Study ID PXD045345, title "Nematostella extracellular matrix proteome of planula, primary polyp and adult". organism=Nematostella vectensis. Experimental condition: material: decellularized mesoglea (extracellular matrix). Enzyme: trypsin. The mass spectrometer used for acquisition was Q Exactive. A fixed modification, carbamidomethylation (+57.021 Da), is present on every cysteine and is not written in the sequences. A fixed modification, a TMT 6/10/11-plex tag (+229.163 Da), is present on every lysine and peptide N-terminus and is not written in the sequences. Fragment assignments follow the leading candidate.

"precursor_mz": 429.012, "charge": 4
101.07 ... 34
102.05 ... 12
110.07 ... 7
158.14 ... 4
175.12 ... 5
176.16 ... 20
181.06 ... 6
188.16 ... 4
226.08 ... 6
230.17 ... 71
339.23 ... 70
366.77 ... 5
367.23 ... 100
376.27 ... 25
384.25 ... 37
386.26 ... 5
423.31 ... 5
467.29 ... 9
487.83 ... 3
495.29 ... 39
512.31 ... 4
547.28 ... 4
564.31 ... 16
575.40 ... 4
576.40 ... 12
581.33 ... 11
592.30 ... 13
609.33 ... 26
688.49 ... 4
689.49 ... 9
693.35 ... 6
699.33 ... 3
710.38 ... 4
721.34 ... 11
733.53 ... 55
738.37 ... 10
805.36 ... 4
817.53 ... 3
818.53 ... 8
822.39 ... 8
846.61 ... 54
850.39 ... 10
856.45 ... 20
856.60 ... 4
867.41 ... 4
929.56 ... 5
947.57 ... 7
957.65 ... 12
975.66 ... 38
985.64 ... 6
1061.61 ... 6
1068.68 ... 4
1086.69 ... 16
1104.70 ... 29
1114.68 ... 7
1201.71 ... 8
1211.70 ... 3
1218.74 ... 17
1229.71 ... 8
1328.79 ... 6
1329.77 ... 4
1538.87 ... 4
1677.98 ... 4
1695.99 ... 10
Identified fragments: {"376.27": "y1", "733.53": "y2", "846.61": "y3", "975.66": "y4", "1104.70": "y5", "1218.74": "y6", "367.23": "b1", "495.29": "b2", "609.33": "b3", "738.37": "b4", "867.41": "b5", "957.65": "y4-H2O", "1086.69": "y5-H2O", "1201.71": "y6-NH3", "1328.79": "y7-H2O", "1329.77": "y7-NH3", "592.30": "b3-NH3", "721.34": "b4-NH3", "850.39": "b5-NH3", "339.23": "a1", "467.29": "a2", "581.33": "a3", "710.38": "a4", "101.07": "imm(Q)", "102.05": "imm(E)", "110.07": "imm(H)", "230.17": "cleaved tag"}
Peptide candidates:
* HQNEEIKK (prob. 0.99)
Modifications: only the fixed ones
Bond coverage: 7 of 7
Measured neutral mass: 1712.019 Da
Stretches of unproven order: none